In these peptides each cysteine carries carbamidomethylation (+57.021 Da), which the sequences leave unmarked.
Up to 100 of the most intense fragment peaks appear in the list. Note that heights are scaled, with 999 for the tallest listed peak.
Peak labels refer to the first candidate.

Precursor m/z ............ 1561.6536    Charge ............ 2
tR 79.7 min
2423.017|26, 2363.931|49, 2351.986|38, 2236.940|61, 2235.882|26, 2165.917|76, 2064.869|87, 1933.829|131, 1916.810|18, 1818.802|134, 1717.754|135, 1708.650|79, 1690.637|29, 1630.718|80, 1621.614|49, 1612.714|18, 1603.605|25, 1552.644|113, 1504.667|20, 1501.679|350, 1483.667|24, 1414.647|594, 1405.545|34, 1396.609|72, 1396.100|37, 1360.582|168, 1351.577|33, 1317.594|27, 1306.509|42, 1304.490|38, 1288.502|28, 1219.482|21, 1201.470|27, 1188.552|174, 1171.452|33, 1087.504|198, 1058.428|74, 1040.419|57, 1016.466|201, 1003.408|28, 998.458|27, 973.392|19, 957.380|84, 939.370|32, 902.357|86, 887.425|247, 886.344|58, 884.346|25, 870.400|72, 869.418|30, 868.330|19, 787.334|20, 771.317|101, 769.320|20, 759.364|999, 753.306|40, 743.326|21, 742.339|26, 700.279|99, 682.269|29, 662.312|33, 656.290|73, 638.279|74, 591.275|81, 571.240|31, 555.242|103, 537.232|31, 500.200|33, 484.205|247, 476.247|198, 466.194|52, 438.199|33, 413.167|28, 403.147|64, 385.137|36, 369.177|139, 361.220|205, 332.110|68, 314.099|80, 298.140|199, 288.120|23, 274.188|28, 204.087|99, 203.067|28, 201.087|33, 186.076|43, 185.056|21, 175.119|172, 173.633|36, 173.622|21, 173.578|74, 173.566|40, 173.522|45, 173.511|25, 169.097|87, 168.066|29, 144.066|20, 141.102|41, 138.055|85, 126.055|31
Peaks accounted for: y7 (759.364), y13 (1414.647), y14 (1501.679), PAEAD internal (484.205), y8 (887.425), y3 (361.220), y9 (1016.466), EAP internal (298.140), y10 (1087.504), y4 (476.247), y11 (1188.552), y1 (175.119), y26^2+ (1360.582), EAPA internal (369.177), y16 (1717.754), y17 (1818.802), y18 (1933.829), parent-H2O^2+ (1552.644), PAEADA internal (555.242), b8 (771.317), b7 (700.279), AP internal (169.097), y19 (2064.869), b10 (957.380), y5 (591.275), b3-H2O (314.099), y15 (1630.718), b17 (1708.650), y20 (2165.917), b11 (1058.428), PETAEQ internal (656.290), y8-NH3 (870.400), y27^2+ isotope (1396.609), b3 (332.110), b4 (403.147), y21 (2236.940), b9 (886.344), b11-H2O (1040.419), b16 (1621.614), b23 (2363.931), AP-CO internal (141.102), b8-H2O (753.306), b13 (1304.490), y22 (2351.986), y27^2+ (1396.100), b4-H2O (385.137), b14 (1405.545), b12-H2O (1171.452), y6 (662.312), b5 (500.200), EA internal (201.087), y26-H2O^2+ (1351.577), b10-H2O (939.370), b6 (571.240), y8-H2O (869.418), b7-H2O (682.269), b17-H2O (1690.637), y2 (274.188), b2 (203.067), y12 (1317.594), y9-H2O (998.458), b22 (2235.882), y7-NH3 (742.339), y23 (2423.017), b16-H2O (1603.605), y14-H2O (1483.667), SEA internal (288.120), a8 (743.326), b2-H2O (185.056), b9-H2O (868.330), y18-NH3 (1916.810), y15-H2O (1612.714)
Proposed peptide: DSEAPAEADATMDTSESPETAEQPADDSVR
Probability: 99%
Molecular formula: C123H192N34O59S
Precursor mass error: +4.4 ppm
Bonds covered: 28 of 29
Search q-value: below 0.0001
Protein's organism: Bombyx mori
Order not fixed by the main ion series: D1-S2

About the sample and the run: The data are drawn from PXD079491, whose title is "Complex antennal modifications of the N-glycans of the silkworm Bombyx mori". The sample originates from Bombyx mori. Sample details: extract: HILIC glycopeptide enrichment, trypsin in-solution digest. Proteolysis: trypsin. Peptides were fragmented with HCD and the spectra were recorded on Q Exactive HF.